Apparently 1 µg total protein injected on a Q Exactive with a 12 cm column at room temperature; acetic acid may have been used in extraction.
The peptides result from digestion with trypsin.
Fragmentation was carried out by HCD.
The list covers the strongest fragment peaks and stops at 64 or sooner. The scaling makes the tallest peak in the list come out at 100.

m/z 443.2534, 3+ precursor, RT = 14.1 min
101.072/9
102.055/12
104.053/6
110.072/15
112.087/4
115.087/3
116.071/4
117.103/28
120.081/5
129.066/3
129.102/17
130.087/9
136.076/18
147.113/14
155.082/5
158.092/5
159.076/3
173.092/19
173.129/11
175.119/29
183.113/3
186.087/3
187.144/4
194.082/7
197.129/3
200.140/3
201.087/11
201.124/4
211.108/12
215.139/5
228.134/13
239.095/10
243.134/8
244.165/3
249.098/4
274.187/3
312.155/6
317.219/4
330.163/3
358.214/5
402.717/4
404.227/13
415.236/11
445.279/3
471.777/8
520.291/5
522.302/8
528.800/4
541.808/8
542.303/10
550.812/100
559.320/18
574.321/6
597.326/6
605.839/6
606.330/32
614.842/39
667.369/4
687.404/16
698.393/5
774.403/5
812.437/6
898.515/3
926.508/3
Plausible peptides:
* VQGTLNRPTSVR 99%
Chemical formula: C55H98N20O18; Mass error: +1.2 ppm; Intensity explained: 52%; Residues whose order the peaks leave open: P8-S10
Matched peaks:
101.072/9 imm Q
102.055/12 ?
104.053/6 ?
110.072/15 ?
112.087/4 imm R-NH3
115.087/3 ?
116.071/4 ?
117.103/28 ?
120.081/5 ?
129.066/3 ?
129.102/17 ?
130.087/9 ?
136.076/18 ?
147.113/14 ?
155.082/5 ?
158.092/5 y1-NH3
159.076/3 int GT
173.092/19 ?
173.129/11 ?
175.119/29 y1
183.113/3 ?
186.087/3 int QG
187.144/4 int TL-CO
194.082/7 ?
197.129/3 int TL-H2O
200.140/3 a2
201.087/11 ?
201.124/4 ?
211.108/12 b2-NH3
215.139/5 int TL
228.134/13 b2
239.095/10 ?
243.134/8 ?
244.165/3 ?
249.098/4 ?
274.187/3 y2
312.155/6 ?
317.219/4 ?
330.163/3 ?
358.214/5 y6²⁺
402.717/4 ?
404.227/13 ?
415.236/11 y7²⁺
445.279/3 ?
471.777/8 y8²⁺
520.291/5 ?
522.302/8 y9²⁺
528.800/4 ?
541.808/8 y10-H2O²⁺
542.303/10 ?
550.812/100 y10²⁺
559.320/18 y5
574.321/6 ?
597.326/6 ?
605.839/6 y11-H2O²⁺
606.330/32 y11-NH3²⁺
614.842/39 y11²⁺
667.369/4 ?
687.404/16 ?
698.393/5 y6-NH3
774.403/5 ?
812.437/6 y7-NH3
898.515/3 ?
926.508/3 ?